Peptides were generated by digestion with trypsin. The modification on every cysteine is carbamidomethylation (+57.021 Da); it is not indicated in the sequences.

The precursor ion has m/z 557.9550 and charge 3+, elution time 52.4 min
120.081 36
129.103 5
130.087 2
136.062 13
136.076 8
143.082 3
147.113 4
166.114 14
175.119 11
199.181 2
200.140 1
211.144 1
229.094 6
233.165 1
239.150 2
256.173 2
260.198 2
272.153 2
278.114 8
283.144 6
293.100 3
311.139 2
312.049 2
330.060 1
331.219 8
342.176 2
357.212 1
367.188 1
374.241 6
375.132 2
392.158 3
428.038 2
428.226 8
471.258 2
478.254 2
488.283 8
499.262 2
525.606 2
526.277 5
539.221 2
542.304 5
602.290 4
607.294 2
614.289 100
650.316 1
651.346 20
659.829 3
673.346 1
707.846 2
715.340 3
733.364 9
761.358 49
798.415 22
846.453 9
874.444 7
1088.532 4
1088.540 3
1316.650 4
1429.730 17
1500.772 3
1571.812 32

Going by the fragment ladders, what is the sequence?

The precursor appears at m/z 557.9550 with charge 3+; its neutral mass is 1670.843 Da.

y ladder from the C-terminus, baseline water + proton = 19.018:
y1 147.113: +128.095 = K
y2 260.198: +113.085 = L/I
y3 374.241: +114.043 = N
y4 488.283: +114.042 = N
y5 651.346: +163.063 = Y
y6 798.415: +147.069 = F
The gap from the last y ion to the whole peptide (MH+) is 873.44, which corresponds to a gap (residues unknown)

b series | from N-terminus | start H+ (1.007):
b2 256.173: +255.166 = tentatively R + V, order unknown
b4 428.226: +172.053 = tentatively D + G, order unknown
b5 499.262: +71.036 = A
b6 614.289: +115.027 = D
b7 761.358: +147.069 = F
b8 874.444: +113.086 = L/I

Result: <gap 255.166><gap 172.053>ADFLFYNNLK, incomplete where a mass is shown. Each L may be isoleucine.

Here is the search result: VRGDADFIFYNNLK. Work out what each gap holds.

VR accounts for the 255.166 gap (calc. 255.170).
GD accounts for the 172.053 gap (calc. 172.048).
Whole peptide: calculated 1670.842 Da, measured 1670.843.

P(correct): 0.99
Peak identities:
y1 147.113
y2 260.198
y3 374.241
y4 488.283
y5 651.346
y6 798.415
b2 256.173
b4 428.226
b5 499.262
b6 614.289
b7 761.358
b8 874.444
y1-H2O 129.103
y1-NH3 130.087
y3-NH3 357.212
y4-NH3 471.258
b2-NH3 239.150
b2-NH3++ 120.081
a7 733.364
a8 846.453
NN internal 229.094
YN internal 278.114
FY-CO internal 283.144
FY internal 311.139
NNL internal 342.176
YNN internal 392.158
imm Y 136.076